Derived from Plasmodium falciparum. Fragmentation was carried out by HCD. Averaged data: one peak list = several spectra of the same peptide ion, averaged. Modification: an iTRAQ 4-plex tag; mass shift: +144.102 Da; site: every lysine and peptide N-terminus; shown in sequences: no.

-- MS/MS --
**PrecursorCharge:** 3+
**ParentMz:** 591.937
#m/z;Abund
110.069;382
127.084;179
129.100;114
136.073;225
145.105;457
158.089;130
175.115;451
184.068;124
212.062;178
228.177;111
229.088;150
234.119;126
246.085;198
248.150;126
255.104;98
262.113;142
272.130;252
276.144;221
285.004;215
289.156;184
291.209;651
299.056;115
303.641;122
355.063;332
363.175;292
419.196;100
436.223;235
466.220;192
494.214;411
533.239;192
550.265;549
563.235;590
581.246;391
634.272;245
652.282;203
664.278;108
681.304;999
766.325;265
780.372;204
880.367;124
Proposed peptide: MSMSANNNVMNFNR
Confidence in the match: 0.99
Molecular formula: C68[13C]3H116N23[15N]O23S3
Theoretical neutral mass: 1772.7878 Da
Order not shown by the fragments: none
Labelled peaks: 681.30 (y5); 563.24 (b4-18); 550.27 (y4); 145.11 (whole tag); 175.12 (y1); 494.21 (b3); 581.25 (b4); 363.18 (b2); 766.33 (b6); 272.13 (y2-17); 634.27 (b5-18); 436.22 (y3); 276.14 (b1); 780.37 (y6); 652.28 (b5); 246.09 (int(MN)); 466.22 (a3); 533.24 (y4-17); 289.16 (y2); 229.09 (int(NN)); 262.11 (int(NF)); 158.09 (y1-17); 248.15 (a1); 234.12 (int(NF-28)); 880.37 (b7); 664.28 (y5-17); 419.20 (y3-17)